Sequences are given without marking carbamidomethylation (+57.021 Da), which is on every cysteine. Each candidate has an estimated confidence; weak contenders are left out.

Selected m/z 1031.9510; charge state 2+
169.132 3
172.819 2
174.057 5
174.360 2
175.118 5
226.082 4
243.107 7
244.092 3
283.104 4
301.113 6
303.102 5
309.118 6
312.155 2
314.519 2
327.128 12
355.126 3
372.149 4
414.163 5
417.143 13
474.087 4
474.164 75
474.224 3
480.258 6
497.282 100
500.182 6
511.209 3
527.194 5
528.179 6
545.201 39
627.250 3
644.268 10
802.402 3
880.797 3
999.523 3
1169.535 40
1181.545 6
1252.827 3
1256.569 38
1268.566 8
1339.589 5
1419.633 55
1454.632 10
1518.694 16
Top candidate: [Acetyl]-MENGAVYSPTTEEDPGPAR (0.99)
Chemical formula: C86H131N23O34S; Calculated mass: 2061.8949 Da; Precursor mass error: -3.6 ppm; Matched intensity: 82%; Cleavages seen: 10 of 18; Protein: CKLF-like MARVEL transmembrane domain-containing protein 6 (CMTM6, Q9NX76); Species: Homo sapiens; Precursor neutral mass: 2061.887 Da; Residues whose order the peaks leave open: P9-D14, P15-A18
Annotation: 174.06 b1 | 175.12 y1 | 226.08 EN-18 internal | 243.11 NGA internal | 244.09 EN internal | 283.10 ENG-18 internal | 301.11 ENG internal | 303.10 b2 | 372.15 ENGA internal | 417.14 b3 | 474.16 b4 | 480.26 y5-17 | 497.28 y5 | 527.19 b5-18 | 528.18 b5-17 | 545.20 b5 | 644.27 b6 | 1169.54 y11 | 1256.57 y12 | 1419.63 y13 | 1518.69 y14

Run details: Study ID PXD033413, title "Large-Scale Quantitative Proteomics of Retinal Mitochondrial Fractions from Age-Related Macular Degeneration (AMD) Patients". Sampled organism(s): Homo sapiens. Proteins were digested with trypsin. The instrument used was Orbitrap Fusion Lumos.